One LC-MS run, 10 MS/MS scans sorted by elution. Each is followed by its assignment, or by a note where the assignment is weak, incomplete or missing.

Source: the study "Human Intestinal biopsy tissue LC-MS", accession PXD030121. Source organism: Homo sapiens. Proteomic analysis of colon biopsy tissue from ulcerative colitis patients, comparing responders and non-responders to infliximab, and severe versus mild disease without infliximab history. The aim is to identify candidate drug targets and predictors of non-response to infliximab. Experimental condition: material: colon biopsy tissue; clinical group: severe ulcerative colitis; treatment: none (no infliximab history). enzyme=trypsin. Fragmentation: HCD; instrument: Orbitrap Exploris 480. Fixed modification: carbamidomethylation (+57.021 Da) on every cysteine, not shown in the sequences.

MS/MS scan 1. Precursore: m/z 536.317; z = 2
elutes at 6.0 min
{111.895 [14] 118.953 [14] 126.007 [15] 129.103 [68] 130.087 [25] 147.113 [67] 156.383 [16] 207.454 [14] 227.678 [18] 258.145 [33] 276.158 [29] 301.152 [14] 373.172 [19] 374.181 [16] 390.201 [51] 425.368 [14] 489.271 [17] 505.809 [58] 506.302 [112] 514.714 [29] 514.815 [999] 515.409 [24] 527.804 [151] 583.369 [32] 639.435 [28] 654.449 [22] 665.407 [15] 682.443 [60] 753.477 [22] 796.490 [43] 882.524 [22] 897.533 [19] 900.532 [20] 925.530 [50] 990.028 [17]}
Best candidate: RIAK(carb)AVNEK (confidence 85%) or (carb)-RIAKAVNEK (confidence 5%)
Source protein: Alpha-enolase (ENO1, P06733)
Position in protein: 327-335
Organism: Homo sapiens
Peaks accounted for (top candidate): [(129.103, "y1-H2O"), (130.087, "y1-NH3"), (147.113, "y1"), (258.145, "y2-H2O"), (276.158, "y2"), (373.172, "y3-NH3"), (390.201, "y3"), (489.271, "y4"), (527.804, "precursor-NH3^2+"), (583.369, "b5"), (654.449, "a6"), (665.407, "b6-NH3"), (682.443, "b6"), (796.490, "b7"), (897.533, "y8-H2O"), (925.530, "b8")]

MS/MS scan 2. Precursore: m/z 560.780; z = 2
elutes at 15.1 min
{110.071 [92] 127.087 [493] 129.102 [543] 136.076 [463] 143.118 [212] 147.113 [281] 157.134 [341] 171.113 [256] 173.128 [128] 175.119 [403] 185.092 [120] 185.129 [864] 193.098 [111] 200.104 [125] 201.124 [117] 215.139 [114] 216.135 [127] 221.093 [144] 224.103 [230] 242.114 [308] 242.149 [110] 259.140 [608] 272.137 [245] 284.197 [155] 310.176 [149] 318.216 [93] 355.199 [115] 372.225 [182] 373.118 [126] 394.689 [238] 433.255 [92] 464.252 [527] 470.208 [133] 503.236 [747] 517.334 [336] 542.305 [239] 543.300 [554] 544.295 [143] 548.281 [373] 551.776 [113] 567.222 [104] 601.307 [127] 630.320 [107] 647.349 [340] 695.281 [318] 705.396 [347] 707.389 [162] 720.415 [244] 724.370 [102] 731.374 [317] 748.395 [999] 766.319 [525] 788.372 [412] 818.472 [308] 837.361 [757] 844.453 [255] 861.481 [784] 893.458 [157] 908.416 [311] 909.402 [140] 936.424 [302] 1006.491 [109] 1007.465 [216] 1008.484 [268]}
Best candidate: IAVAAQN(-nh3)CYK (confidence 60%) or IAVAAQ(-nh3)NCYK (confidence 15%)
Peaks accounted for (top candidate): [(129.102, "y1-H2O"), (136.076, "imm. Y"), (147.113, "y1"), (157.134, "a2"), (185.129, "b2"), (242.149, "int. AVA"), (284.197, "b3"), (310.176, "y2"), (470.208, "y3"), (551.776, "precursor-H2O^2+"), (567.222, "y4"), (695.281, "y5"), (766.319, "y6"), (837.361, "y7"), (936.424, "y8"), (1007.465, "y9")]

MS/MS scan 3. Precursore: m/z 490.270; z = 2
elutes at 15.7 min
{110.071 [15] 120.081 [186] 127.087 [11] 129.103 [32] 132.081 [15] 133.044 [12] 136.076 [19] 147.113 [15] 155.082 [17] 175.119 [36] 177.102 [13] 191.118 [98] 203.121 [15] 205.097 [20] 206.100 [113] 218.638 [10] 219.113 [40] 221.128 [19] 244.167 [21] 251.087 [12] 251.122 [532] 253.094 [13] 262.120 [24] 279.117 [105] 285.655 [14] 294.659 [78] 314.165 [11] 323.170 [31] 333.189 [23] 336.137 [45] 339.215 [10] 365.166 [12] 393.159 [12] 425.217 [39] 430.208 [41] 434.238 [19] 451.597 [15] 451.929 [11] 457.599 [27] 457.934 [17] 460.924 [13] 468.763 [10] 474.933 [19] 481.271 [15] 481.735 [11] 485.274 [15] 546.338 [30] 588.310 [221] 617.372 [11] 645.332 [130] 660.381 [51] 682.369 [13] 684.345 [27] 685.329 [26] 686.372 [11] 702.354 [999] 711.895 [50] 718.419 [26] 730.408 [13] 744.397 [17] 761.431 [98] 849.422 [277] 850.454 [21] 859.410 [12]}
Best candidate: AFTNSK(carb)IR (confidence 40%)
Peaks accounted for: [(120.081, "imm. F"), (175.119, "y1"), (191.118, "a2"), (219.113, "b2"), (481.271, "precursor-H2O^2+"), (546.338, "y4"), (660.381, "y5"), (744.397, "y6-NH3"), (761.431, "y6")]

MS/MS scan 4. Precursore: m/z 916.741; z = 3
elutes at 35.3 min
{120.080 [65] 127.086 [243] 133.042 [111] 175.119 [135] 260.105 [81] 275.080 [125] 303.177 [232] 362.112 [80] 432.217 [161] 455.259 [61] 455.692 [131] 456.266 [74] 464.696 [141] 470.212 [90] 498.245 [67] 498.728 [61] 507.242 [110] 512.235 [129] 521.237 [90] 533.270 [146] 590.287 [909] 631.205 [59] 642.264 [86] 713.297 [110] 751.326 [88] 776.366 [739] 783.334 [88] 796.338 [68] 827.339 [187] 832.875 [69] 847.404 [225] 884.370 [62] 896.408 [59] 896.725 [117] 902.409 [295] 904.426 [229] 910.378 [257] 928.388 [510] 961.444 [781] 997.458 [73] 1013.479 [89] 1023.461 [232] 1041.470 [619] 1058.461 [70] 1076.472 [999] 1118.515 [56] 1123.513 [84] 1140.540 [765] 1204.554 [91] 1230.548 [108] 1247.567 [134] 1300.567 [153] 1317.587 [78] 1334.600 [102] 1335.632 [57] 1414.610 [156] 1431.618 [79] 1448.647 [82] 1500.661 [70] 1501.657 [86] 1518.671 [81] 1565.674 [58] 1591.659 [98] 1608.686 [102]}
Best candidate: FNAHGDANTIVCNSK(carb)DGGAWGTEQR (confidence 90%)
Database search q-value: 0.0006
Source protein: Galectin-1 (LGALS1, P09382)
Position in protein: 50-74
Organism: Homo sapiens
Peaks accounted for: [(120.080, "imm. F"), (133.042, "imm. C(cam)"), (175.119, "y1"), (260.105, "int. VC"), (275.080, "int. CN"), (303.177, "y2"), (362.112, "int. CNS"), (432.217, "y3"), (455.692, "b9-H2O^2+"), (464.696, "b9^2+"), (470.212, "b4"), (512.235, "b10-H2O^2+"), (521.237, "b10^2+"), (533.270, "y4"), (590.287, "y5"), (642.264, "b6"), (713.297, "b7"), (751.326, "b14^2+"), (776.366, "y6"), (827.339, "b8"), (847.404, "y7"), (902.409, "y16-NH3^2+"), (904.426, "y8"), (910.378, "b9-H2O"), (928.388, "b9"), (961.444, "y9"), (1013.479, "a10"), (1023.461, "b10-H2O"), (1041.470, "b10"), (1058.461, "y10-H2O"), (1076.472, "y10"), (1123.513, "b11-NH3"), (1140.540, "b11"), (1230.548, "y11-NH3"), (1247.567, "y11"), (1300.567, "b12"), (1317.587, "y12-NH3"), (1334.600, "y12"), (1414.610, "b13"), (1431.618, "y13-NH3"), (1448.647, "y13"), (1501.657, "b14"), (1591.659, "y14-NH3"), (1608.686, "y14")]

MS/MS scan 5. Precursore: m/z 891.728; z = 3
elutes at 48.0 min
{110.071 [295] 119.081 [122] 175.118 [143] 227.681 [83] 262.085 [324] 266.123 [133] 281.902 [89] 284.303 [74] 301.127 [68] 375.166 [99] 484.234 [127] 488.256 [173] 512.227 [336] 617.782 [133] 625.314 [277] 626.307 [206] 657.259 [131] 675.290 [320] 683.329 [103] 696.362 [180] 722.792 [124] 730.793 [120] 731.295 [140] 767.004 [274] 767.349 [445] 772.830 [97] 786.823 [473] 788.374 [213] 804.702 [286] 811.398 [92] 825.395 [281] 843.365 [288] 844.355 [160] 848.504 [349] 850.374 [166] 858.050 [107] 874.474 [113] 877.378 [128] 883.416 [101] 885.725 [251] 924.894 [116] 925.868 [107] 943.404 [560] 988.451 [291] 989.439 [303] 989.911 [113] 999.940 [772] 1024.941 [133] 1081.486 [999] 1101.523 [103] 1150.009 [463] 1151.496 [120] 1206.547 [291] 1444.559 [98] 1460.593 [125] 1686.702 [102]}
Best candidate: TCLHYLGEFGEDQIYEAHQQGR and a sodium ion in place of a proton (+21.982 Da), position not fixed by the fragments (confidence 90%)
Source protein: Marginal zone B- and B1-cell-specific protein (MZB1, Q8WU39)
Position in protein: 142-163
Organism: Homo sapiens
Peaks accounted for: [(110.071, "imm. H"), (175.118, "y1"), (262.085, "b2"), (266.123, "int. HQ"), (301.127, "int. HY"), (375.166, "b3"), (484.234, "a4"), (488.256, "y4"), (512.227, "b4"), (625.314, "y5"), (675.290, "b5"), (722.792, "b12^2+"), (767.004, "y19^3+"), (786.823, "b13^2+"), (788.374, "b6"), (804.702, "y20^3+"), (825.395, "y7"), (843.365, "b14^2+"), (850.374, "y14^2+"), (858.050, "y21^3+"), (885.725, "precursor-H2O^3+"), (924.894, "b15^2+"), (943.404, "y16^2+"), (988.451, "y8"), (999.940, "y17^2+"), (1024.941, "b17^2+"), (1081.486, "y18^2+"), (1150.009, "y19^2+"), (1206.547, "y20^2+")]

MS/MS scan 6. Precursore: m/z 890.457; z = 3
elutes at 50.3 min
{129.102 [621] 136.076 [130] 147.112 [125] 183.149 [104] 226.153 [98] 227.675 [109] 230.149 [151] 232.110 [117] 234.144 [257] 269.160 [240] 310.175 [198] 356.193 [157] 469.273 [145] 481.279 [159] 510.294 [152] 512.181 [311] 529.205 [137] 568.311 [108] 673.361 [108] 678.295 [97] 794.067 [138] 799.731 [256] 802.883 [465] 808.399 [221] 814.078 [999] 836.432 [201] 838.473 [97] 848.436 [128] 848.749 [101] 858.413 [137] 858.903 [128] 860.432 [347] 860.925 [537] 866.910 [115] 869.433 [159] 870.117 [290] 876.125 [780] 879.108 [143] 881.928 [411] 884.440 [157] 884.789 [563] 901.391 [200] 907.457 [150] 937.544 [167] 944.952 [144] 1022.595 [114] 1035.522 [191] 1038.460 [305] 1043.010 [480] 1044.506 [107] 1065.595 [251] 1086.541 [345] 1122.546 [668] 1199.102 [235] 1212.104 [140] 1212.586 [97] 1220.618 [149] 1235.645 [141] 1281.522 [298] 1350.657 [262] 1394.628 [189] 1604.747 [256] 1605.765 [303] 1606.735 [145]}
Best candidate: K(carb)TPKSPVGVQPILNEHTFCAGMSK (confidence 50%) or KTPK(carb)SPVGVQPILNEHTFCAGMSK (confidence 40%)
Source protein: Haptoglobin (HP, P00738)
Position in protein: 322-345
Organism: Homo sapiens
Peaks accounted for (top candidate): [(129.102, "y1-H2O"), (147.112, "y1"), (234.144, "y2"), (469.273, "b9^2+"), (481.279, "b4-NH3"), (568.311, "b5-NH3"), (802.883, "y14^2+"), (838.473, "b8"), (866.910, "y15^2+"), (884.440, "precursor-H2O^3+"), (884.789, "precursor-NH3^3+"), (901.391, "y8"), (937.544, "b9"), (944.952, "y17^2+"), (1038.460, "y9"), (1043.010, "y19^2+"), (1065.595, "b10"), (1086.541, "y20^2+"), (1199.102, "y22^2+"), (1281.522, "y11"), (1394.628, "y12"), (1604.747, "y14")]

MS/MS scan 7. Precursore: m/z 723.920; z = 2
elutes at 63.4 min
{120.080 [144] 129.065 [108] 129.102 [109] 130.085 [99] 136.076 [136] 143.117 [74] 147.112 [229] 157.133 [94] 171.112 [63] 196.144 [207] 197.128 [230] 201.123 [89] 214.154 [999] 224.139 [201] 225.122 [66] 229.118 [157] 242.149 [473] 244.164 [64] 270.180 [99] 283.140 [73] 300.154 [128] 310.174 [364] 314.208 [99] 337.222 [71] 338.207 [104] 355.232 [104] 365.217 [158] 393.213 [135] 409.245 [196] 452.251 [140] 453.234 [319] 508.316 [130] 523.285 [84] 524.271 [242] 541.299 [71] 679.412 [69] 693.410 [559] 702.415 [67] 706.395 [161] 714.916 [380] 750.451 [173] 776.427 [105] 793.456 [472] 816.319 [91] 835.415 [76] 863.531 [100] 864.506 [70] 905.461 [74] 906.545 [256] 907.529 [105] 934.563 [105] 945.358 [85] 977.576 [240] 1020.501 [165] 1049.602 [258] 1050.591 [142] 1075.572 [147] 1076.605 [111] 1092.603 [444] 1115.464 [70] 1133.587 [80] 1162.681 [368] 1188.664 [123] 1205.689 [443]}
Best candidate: QIIDAINK(carb)VVYK (confidence 90%)
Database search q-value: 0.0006
Source protein: Collagen alpha-3(VI) chain (COL6A3, P12111)
Position in protein: 1701-1712
Organism: Homo sapiens
Peaks accounted for: [(129.102, "y1-H2O"), (130.085, "y1-NH3"), (136.076, "imm. Y"), (147.112, "y1"), (201.123, "int. ID-CO"), (214.154, "a2"), (224.139, "b2-H2O"), (225.122, "b2-NH3"), (229.118, "int. ID"), (242.149, "b2"), (300.154, "int. IDA"), (310.174, "y2"), (337.222, "b3-H2O"), (338.207, "b3-NH3"), (355.232, "b3"), (409.245, "y3"), (452.251, "b4-H2O"), (453.234, "b4-NH3"), (508.316, "y4"), (523.285, "b5-H2O"), (524.271, "b5-NH3"), (541.299, "b5"), (679.412, "y5"), (714.916, "precursor-H2O^2+"), (776.427, "y6-NH3"), (793.456, "y6"), (906.545, "y7"), (977.576, "y8"), (1075.572, "y9-NH3"), (1092.603, "y9"), (1188.664, "y10-NH3"), (1205.689, "y10")]

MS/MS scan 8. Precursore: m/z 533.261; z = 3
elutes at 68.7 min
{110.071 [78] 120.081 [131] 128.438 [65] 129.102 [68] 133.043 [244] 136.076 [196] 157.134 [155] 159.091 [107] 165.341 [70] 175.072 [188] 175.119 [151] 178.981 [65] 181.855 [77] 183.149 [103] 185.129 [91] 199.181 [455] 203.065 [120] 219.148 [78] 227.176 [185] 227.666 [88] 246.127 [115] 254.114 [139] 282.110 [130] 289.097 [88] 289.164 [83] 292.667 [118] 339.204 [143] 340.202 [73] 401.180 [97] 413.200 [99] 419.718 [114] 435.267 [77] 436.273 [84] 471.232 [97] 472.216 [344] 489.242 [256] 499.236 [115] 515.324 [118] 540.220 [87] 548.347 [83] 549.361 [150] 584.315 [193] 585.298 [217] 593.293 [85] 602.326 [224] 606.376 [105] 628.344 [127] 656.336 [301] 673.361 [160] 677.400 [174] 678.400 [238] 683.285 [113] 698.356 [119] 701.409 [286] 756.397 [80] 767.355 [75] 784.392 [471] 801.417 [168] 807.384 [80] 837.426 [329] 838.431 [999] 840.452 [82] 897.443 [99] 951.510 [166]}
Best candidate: no confident match

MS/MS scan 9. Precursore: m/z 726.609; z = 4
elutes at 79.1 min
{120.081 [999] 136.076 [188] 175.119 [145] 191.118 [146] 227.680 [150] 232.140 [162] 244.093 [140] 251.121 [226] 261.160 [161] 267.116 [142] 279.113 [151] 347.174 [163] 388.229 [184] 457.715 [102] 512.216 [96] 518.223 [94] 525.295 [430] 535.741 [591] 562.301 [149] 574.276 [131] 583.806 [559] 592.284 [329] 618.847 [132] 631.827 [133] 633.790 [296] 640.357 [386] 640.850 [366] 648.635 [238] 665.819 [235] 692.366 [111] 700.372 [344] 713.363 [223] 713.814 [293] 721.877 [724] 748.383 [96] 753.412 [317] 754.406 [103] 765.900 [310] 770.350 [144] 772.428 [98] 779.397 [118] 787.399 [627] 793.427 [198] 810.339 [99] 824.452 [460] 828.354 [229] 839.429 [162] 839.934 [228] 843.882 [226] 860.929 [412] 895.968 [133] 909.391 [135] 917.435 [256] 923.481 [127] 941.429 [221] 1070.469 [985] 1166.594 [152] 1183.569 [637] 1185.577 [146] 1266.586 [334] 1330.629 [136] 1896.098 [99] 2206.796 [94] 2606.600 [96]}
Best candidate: DGTTHQTSLELFMYLNEVAGK(carb)HGVGR (confidence 90%)
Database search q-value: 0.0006
Source protein: Argininosuccinate synthase (ASS1, P00966)
Position in protein: 240-265
Organism: Homo sapiens
Peaks accounted for: [(120.081, "imm. F"), (136.076, "imm. Y"), (175.119, "y1"), (232.140, "y2"), (244.093, "int. NE"), (261.160, "int. LF"), (388.229, "y4"), (512.216, "b5"), (525.295, "y5"), (535.741, "b10^2+"), (583.806, "y11^2+"), (592.284, "b11^2+"), (631.827, "y12-NH3^2+"), (640.357, "y12^2+"), (665.819, "b12^2+"), (713.363, "y13-NH3^2+"), (721.877, "y13^2+"), (753.412, "y7"), (787.399, "y14^2+"), (810.339, "b8-H2O"), (824.452, "y8"), (828.354, "b8"), (860.929, "y15^2+"), (917.435, "b16-H2O^2+"), (941.429, "b9"), (1070.469, "b10"), (1166.594, "y11"), (1183.569, "b11"), (1330.629, "b12")]

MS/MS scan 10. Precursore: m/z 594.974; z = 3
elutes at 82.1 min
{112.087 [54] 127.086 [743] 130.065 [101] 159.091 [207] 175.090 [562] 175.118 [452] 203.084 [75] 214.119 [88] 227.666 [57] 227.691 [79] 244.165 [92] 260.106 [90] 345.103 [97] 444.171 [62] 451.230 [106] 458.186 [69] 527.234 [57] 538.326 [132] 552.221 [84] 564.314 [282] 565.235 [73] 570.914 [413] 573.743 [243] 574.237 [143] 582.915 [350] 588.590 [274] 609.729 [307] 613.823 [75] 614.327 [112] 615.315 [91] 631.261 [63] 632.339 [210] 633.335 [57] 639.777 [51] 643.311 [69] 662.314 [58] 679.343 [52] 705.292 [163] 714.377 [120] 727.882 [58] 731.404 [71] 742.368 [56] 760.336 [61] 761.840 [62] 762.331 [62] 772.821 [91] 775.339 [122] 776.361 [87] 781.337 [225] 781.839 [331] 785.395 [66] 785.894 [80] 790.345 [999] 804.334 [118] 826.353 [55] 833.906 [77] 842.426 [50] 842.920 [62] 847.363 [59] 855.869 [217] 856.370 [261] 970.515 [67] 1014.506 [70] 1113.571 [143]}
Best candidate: VNDDIIVN(-nh3)WVNETLR (confidence 70%)
Peaks accounted for: [(112.087, "imm. R-NH3"), (159.091, "imm. W"), (175.118, "y1"), (214.119, "b2"), (444.171, "b4"), (613.823, "y10^2+"), (614.327, "y5-H2O"), (615.315, "y5-NH3"), (632.339, "y5"), (714.377, "y6-NH3"), (727.882, "y12^2+"), (731.404, "y6"), (785.395, "y13^2+"), (785.894, "y13^2+ isotope"), (833.906, "y14-NH3^2+"), (842.426, "y14^2+"), (842.920, "y14^2+ isotope"), (1014.506, "y8"), (1113.571, "y9")]